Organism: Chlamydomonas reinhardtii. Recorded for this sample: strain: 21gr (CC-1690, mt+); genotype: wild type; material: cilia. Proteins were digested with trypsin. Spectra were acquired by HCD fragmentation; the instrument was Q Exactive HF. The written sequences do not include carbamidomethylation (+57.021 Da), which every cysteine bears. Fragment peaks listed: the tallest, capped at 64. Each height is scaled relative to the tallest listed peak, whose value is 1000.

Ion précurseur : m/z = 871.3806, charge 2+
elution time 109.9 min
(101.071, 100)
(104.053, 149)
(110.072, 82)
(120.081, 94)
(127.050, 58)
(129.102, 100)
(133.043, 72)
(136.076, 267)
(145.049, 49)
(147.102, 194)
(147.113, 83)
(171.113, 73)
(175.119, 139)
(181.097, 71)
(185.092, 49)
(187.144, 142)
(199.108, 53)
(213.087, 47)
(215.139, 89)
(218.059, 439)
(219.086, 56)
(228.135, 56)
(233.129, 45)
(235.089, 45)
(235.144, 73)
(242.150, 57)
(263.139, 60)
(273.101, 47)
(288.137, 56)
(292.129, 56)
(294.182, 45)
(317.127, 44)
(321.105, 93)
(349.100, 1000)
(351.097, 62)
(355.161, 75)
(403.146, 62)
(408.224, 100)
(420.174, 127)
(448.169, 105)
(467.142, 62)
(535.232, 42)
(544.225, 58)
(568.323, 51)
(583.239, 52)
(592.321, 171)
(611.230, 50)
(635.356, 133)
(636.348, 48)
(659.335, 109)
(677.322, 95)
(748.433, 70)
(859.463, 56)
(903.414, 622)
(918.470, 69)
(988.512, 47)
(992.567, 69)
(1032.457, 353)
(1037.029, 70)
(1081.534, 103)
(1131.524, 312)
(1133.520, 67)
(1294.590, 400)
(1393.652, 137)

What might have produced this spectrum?
CGMVYVEPEQMGWR (99%)

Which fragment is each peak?
175.12 (y1) | 677.32 (y5) | 903.41 (y7) | 1032.46 (y8) | 1131.52 (y9) | 1294.59 (y10) | 1393.65 (y11) | 218.06 (b2) | 349.10 (b3) | 448.17 (b4) | 611.23 (b5) | 133.04 (a1) | 321.11 (a3) | 420.17 (a4) | 583.24 (a5) | 235.14 (internal-VY-CO) | 263.14 (internal-VY) | 288.14 (internal-GMV) | 317.13 (internal-QMG) | 355.16 (internal-PEQ) | 101.07 (Imm-Q) | 104.05 (Imm-M) | 136.08 (Imm-Y)

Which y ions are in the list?
y1, y5, y7, y8, y9, y10 and y11.

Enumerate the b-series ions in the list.
b2, b3, b4 and b5.

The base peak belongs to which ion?
The peak at m/z 349.100 is b3: the first 3 residues (CGM), charge 1+.

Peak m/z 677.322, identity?
Assignment for m/z 677.322: y5, i.e. the last 5 residues (QMGWR), charge 1+.